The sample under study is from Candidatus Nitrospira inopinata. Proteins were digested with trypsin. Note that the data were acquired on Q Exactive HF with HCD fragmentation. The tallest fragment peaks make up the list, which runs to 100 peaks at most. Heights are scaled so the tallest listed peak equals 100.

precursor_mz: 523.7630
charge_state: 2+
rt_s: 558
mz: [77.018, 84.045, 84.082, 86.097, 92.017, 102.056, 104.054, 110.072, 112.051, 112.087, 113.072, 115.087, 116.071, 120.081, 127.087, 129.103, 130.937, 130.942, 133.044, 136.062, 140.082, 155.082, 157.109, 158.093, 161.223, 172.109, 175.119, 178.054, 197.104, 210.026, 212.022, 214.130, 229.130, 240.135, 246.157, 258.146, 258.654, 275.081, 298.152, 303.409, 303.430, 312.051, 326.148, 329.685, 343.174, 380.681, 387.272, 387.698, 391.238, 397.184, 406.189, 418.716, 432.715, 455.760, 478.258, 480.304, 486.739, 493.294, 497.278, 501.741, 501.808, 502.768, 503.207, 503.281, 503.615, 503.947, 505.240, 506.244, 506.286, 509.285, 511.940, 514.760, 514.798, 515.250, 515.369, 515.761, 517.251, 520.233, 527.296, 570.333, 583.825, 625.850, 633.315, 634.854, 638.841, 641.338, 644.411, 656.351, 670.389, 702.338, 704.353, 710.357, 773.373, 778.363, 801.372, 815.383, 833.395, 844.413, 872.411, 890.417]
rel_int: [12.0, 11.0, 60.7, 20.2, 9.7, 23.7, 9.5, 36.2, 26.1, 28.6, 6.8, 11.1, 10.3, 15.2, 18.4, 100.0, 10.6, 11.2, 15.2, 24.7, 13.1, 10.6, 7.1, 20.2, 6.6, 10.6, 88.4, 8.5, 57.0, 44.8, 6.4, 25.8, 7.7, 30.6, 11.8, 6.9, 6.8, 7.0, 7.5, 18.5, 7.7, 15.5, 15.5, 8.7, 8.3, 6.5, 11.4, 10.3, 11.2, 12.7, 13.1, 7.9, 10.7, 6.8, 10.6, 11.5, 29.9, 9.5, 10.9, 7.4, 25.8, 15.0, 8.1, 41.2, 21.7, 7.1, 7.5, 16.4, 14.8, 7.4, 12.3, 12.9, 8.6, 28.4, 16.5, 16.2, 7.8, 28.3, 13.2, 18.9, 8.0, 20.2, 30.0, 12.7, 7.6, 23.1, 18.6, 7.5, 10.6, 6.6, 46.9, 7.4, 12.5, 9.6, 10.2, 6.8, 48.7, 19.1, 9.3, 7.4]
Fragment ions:
175.119 → y1+
246.157 → y2+
406.189 → y3+
520.233 → y4+
633.315 → y5+
704.353 → y6+
833.395 → y7+
214.130 → b2+
343.174 → b3+
527.296 → b5+
641.338 → b6+
801.372 → b7+
872.411 → b8+
157.109 → y1-H2O+
158.093 → y1-NH3+
229.130 → y2-NH3+
503.207 → y4-NH3+
815.383 → y7-H2O+
486.739 → y8-NH3++
197.104 → b2-NH3+
326.148 → b3-NH3+
397.184 → b4-NH3+
509.285 → b5-H2O+
773.373 → a7+
844.413 → a8+
514.760 → precursor-H2O++
515.250 → precursor-NH3++
84.045 → imm E-H2O
86.097 → imm L/I
102.056 → imm E
112.087 → imm R-NH3
133.044 → imm C(cam)
Shortlist: {"GREALNC[Carbamidomethyl]AR": "99%"}
Modified residues: carbamidomethylation on C7; Calculated mass: 1045.5087 Da; Precursor error: +2.6 ppm; Matched intensity: 40%; Taxon: Candidatus Nitrospira; Measured neutral mass: 1045.511 Da